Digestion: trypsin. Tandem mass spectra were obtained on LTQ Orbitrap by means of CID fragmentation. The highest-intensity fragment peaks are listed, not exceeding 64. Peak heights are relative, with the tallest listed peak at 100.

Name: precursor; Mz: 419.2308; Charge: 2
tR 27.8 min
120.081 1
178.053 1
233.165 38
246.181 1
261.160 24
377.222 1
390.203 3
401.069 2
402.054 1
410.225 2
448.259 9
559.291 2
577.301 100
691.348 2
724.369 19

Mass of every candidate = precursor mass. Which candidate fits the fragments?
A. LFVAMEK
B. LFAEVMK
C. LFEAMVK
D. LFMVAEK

C
Matches among the b and y ions: 4 for A, 5 for B, 8 for C and 4 for D.

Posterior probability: 0.99
Peak annotations:
120.081,F immonium
233.165,a2+
246.181,y2+
261.160,b2+
377.222,y3+
390.203,b3+
410.225,precursor-H2O++
448.259,y4+
559.291,y5-H2O+
577.301,y5+
691.348,b6+
724.369,y6+